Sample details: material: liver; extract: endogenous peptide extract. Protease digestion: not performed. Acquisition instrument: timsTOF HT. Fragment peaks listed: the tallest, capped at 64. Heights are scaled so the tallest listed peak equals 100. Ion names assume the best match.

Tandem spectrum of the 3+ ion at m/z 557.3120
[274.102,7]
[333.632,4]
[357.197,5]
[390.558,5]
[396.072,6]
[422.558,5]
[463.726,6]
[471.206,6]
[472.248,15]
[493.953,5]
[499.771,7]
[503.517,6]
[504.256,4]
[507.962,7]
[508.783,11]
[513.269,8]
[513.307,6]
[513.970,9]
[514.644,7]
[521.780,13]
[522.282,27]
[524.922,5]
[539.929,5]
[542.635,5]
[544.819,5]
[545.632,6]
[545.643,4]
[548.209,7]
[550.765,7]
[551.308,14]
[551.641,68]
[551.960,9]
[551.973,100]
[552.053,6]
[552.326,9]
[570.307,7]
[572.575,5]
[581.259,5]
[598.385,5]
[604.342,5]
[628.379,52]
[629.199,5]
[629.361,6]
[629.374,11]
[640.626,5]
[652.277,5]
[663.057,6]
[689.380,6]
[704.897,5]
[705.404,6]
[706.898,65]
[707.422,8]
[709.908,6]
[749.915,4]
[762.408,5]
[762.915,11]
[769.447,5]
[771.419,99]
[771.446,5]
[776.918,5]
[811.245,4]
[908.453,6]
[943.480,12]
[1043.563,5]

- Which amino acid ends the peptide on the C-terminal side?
  Residue: aspartate (D).

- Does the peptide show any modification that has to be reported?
  No modification to report.

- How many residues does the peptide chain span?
  14 residues in total.

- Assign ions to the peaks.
  628.379 y5 | 706.898 y12(2+) | 771.419 y13(2+) | 357.197 b6(2+) | 943.480 b8 | 472.248 b8(2+) | 521.780 b9(2+) | 570.307 b10(2+) | 704.897 b12(2+) | 762.408 y13-18(2+) | 513.269 b9-17(2+) | 551.308 parent-18(3+) | 551.641 parent-17(3+) | 551.973 parent-17(3+) M+1 | 705.404 b12(2+) M+1

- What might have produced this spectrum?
  KEGIREETVPLRKD (99%)

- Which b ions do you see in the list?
  b6, b8, b9, b10 and b12.